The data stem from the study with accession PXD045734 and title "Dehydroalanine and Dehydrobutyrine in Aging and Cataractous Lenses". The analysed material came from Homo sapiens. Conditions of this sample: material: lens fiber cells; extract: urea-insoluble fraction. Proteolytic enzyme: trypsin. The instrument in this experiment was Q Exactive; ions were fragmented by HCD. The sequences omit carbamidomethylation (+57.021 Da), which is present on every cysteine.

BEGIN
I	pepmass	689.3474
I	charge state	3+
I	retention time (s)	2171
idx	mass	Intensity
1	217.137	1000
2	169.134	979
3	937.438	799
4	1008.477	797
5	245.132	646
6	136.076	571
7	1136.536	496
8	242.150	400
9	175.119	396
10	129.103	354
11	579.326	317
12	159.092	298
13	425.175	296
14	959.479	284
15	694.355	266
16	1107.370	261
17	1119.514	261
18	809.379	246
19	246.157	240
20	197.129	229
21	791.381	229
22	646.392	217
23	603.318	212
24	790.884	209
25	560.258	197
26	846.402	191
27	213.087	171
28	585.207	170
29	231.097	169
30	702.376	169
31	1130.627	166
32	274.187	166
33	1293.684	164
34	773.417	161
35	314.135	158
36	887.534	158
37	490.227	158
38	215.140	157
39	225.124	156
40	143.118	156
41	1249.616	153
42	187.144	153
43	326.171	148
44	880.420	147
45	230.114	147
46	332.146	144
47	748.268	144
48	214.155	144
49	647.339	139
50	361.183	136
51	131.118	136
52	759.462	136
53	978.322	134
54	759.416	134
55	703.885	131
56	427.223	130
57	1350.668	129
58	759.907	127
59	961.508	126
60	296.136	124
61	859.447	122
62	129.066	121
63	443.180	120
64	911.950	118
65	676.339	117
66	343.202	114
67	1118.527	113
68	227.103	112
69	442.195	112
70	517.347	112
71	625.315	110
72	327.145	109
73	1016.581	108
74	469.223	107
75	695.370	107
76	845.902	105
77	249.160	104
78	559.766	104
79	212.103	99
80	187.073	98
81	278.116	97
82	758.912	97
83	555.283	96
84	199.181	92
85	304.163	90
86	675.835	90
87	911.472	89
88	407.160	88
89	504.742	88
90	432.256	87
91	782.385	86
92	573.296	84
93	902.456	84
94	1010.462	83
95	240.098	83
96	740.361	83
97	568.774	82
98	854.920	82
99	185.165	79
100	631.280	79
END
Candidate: LMLQTETIQAGADDFKER
Reliability: 0.99
Mods: none
Elemental formula: C88H144N24O31S
Mass error: +2.6 ppm
Backbone bonds with an ion: 16 of 17
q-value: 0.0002
Protein match: Phakinin (BFSP2, Q13515)
Measured neutral mass: 2065.020 Da
Residues the ladder does not order: L1-M2
Ions assigned:
y1 175.119
y2 304.163
y3 432.256
y4 579.326
y5 694.355
y6 809.379
y7 880.420
y8 937.438
y8^2 469.223
y9 1008.477
y9^2 504.742
y10 1136.536
y10^2 568.774
y11 1249.616
y11^2 625.315
y12 1350.668
y12^2 675.835
y13^2 740.361
y14^2 790.884
y15^2 854.920
b2 245.132
y5-H2O 676.339
y10-H2O 1118.527
y10-NH3 1119.514
y10-H2O^2 559.766
y10-NH3^2 560.258
y15-H2O^2 845.902
y15-NH3^2 846.402
y16-H2O^2 902.456
a2 217.137
int AG 129.066
int AD 187.073
int TI-CO 187.144
int TI-H2O 197.129
int QT-H2O 212.103
int TE-H2O 213.087
int LQ-CO 214.155
int TI 215.140
int QT 230.114
int TE 231.097
int LQ 242.150
int TET-H2O 314.135
int TET 332.146
y14^2 13C 791.381